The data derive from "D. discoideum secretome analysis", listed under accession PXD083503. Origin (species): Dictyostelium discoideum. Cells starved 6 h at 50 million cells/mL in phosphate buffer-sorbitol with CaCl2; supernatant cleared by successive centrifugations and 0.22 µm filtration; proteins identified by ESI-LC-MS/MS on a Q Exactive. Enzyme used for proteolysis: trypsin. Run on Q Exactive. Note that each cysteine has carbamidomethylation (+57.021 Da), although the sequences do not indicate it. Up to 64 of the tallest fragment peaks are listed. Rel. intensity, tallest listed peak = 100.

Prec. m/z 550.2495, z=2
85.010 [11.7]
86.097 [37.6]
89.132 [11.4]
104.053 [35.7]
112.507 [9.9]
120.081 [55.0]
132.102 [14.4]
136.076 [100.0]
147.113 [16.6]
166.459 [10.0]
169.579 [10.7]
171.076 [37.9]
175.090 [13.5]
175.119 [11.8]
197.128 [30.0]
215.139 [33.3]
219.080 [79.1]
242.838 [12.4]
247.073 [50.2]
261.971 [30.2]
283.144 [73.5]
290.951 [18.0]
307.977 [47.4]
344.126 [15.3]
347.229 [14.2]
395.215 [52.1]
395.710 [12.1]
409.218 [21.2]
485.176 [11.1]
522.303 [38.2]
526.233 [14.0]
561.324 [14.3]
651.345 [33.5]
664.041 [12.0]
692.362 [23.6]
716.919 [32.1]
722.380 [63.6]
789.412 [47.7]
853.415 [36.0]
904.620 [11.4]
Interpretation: DMMAEIYAR
Confidence in the match: firm
PTMs: none | Monoisotopic mass: 1098.4838 Da | Precursor mass error: +0.6 ppm | Matched intensity: 42% | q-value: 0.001 | Species: Dictyostelium discoideum | Observed mass: 1098.484 Da | Order taken from the database: D1-M2, Y7-A8
Peak labels: {"imm(L/I)": 86.10, "imm(M)": 104.05, "imm(Y)": 136.08, "y1": 175.12, "a2": 219.08, "b2": 247.07, "y3": 409.22, "y4": 522.30, "y5": 651.35, "y6": 722.38, "y7": 853.42}
Probably co-isolated: YFPMDVTVK (2+), giving y1 147.11, y3 347.23, y5 561.32, y6 692.36, y7 789.41